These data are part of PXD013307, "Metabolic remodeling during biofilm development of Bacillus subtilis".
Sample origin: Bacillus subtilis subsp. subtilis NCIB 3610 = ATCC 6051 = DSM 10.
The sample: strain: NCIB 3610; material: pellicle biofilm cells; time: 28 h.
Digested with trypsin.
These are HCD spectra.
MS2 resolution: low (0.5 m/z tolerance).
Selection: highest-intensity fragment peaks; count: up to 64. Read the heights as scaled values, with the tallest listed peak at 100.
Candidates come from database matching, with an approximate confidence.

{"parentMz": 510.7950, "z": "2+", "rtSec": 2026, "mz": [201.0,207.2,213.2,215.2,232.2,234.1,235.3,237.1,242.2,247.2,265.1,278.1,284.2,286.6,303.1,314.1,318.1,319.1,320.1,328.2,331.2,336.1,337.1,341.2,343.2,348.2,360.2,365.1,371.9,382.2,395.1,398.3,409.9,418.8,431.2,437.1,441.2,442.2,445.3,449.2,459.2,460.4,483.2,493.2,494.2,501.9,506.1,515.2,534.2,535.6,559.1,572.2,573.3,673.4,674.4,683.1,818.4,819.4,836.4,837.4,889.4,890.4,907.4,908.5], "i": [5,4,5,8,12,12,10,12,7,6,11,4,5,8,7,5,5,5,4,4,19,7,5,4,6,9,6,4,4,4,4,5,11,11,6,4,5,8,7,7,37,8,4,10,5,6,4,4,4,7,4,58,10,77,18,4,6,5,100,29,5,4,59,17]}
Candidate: IAYTLQVGR (prob. 50%); alternatively LAYTLQVGR (prob. 50%)
Peak assignments under the best match:
y7	836.4
y6	673.4
y8	907.4
y5	572.2
y4	459.2
y7 isotope	837.4
y3	331.2
y6 isotope	674.4
y8 isotope	908.5
y2	232.2
y7-H2O++	409.9
y7++	418.8
y5 isotope	573.3
b3	348.2
y4-NH3	442.2
y2-NH3	215.2
y4 isotope	460.4
b4	449.2
b4-H2O	431.2
y3-NH3	314.1
y4-H2O	441.2
y8-H2O	889.4